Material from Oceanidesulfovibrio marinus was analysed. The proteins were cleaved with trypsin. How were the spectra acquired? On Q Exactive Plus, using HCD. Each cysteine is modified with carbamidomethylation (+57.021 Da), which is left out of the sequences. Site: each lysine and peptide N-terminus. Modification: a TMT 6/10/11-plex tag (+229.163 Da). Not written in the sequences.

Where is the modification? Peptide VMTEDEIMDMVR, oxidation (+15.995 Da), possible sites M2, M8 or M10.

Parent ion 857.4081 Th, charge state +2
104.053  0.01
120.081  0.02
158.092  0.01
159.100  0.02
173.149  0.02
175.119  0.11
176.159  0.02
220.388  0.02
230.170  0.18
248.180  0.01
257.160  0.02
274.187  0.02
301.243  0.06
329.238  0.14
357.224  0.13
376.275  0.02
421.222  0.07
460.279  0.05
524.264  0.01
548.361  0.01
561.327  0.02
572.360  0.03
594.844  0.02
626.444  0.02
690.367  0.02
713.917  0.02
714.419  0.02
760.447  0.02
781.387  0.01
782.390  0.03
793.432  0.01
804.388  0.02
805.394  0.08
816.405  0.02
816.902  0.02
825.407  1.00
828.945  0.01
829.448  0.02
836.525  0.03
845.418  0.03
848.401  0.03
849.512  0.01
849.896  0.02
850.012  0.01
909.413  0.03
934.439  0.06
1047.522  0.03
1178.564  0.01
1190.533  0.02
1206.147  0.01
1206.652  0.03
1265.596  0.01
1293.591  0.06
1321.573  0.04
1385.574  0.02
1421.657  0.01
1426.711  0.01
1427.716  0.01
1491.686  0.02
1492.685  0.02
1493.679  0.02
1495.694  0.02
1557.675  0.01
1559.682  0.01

What is seen for y3 at 421.222, b8 at 1178.564 and b9 at 1293.591 fits M10 and does not fit M8. When tested against y3 at 421.222, b5 at 805.394 and b9 at 1293.591, the placement at M10 holds and the placement at M2 does not. Site = M10; peptide = VMTEDEIMDM(+15.99)VR.

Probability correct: 0.99
Peak labels:
104.053 → imm(M)
158.092 → y1-NH3
175.119 → y1
230.170 → cleaved tag
257.160 → y2-NH3
274.187 → y2
301.243 → a1
329.238 → b1
357.224 → y3-CH4SO
421.222 → y3
460.279 → b2
561.327 → b3
690.367 → b4
805.394 → b5
825.407 → precursor-CH4SO²⁺
845.418 → y7-CH4SO
848.401 → precursor-H2O²⁺
909.413 → y7
934.439 → b6
1047.522 → b7
1178.564 → b8
1190.533 → y10-CH4SO
1265.596 → a9
1293.591 → b9
1321.573 → y11-CH4SO
1385.574 → y11